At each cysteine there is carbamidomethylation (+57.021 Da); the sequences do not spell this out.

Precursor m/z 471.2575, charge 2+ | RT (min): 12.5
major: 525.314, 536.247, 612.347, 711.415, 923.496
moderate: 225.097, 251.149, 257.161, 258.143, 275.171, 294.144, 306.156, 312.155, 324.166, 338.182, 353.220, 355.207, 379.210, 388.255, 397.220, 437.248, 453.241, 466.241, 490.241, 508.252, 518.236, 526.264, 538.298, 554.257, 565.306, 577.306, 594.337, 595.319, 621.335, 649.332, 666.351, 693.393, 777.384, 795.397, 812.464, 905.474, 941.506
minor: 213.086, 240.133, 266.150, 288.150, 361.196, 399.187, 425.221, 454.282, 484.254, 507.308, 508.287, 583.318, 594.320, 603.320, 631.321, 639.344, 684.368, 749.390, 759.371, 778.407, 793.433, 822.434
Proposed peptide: ETVSHLQK - secure
PTMs: none | Chemical formula: C40H68N12O14 | Precursor error: +2.8 ppm | Explained intensity: 64% | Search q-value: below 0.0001 | Taxon: Caulobacter vibrioides | Measured neutral mass: 940.500 Da | Order not fixed by the main ion series: none
Annotated peaks: 213.086 (b2-H2O), 225.097 (internal-SH), 251.149 (internal-HL), 257.161 (y2-H2O), 258.143 (y2-NH3), 275.171 (y2), 306.156 (internal-VSH-H2O), 312.155 (b3-H2O), 324.166 (internal-VSH), 338.182 (internal-SHL), 379.210 (internal-HLQ), 388.255 (y3), 399.187 (b4-H2O), 437.248 (internal-VSHL), 466.241 (internal-SHLQ), 508.287 (y4-NH3), 525.314 (y4), 526.264 (a5), 536.247 (b5-H2O), 554.257 (b5), 594.337 (y5-H2O), 595.319 (y5-NH3), 612.347 (y5), 649.332 (b6-H2O), 711.415 (y6), 777.384 (b7-H2O), 795.397 (b7), 812.464 (y7), 941.506 (precursor)

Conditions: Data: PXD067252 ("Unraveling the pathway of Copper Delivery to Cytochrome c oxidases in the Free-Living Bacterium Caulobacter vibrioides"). Organism: Caulobacter vibrioides NA1000. Sample conditions: strain: NA1000; material: whole cells. Cleaved with trypsin. Instrument for these spectra: timsTOF Pro.